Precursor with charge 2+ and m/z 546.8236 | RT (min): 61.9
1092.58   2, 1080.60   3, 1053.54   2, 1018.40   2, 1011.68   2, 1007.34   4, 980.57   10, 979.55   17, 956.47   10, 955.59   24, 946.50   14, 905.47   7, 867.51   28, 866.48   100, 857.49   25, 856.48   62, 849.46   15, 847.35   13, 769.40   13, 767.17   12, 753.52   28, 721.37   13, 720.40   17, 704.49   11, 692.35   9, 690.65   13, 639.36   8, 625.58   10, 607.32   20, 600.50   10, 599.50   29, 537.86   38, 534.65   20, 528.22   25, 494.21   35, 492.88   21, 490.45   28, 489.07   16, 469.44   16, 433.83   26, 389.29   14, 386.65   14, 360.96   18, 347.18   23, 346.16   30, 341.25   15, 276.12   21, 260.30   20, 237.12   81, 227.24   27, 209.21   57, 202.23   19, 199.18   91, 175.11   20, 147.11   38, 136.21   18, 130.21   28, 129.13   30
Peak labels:
y1 +K 147.11
y2 +E 276.12
y3 +L 389.29
y5 +PI 599.50
y7 +GI 769.40
y8 +S 856.48
y9 +V 955.59
b2 +HV 237.12
b5 +SGI 494.21
b7 +PI 704.49
b9 +LE 946.50
y1-H2O 129.13
a2 209.21
prec-H2O++ 537.86
y5 isotope 600.50
y8 isotope 857.49
y9 isotope 956.47
Likeliest peptide: HVSGIPILEK
Confidence in the match: 99%
Mods: none | Calculated monoisotopic mass: 1091.6339 Da | Mass error: -1.1 ppm | Cleavages seen: 7 of 9 | From protein: Uncharacterized protein si:ch211-210c8.6 (si:ch211-210c8.6, A0A8M9PFL7) | Position in protein: 221-230 | Taxon: Danio rerio | Neutral mass: 1091.633 Da | Residues the ladder does not order: G4-I5, P6-I7

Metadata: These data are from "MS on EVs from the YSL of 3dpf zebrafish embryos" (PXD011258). The sample comes from Danio rerio. The sample: material: extracellular vesicles. Enzymatic digestion was performed using trypsin. How were the spectra acquired? On LTQ Orbitrap, using HCD. The fragment scans are low resolution (about ±0.5 m/z).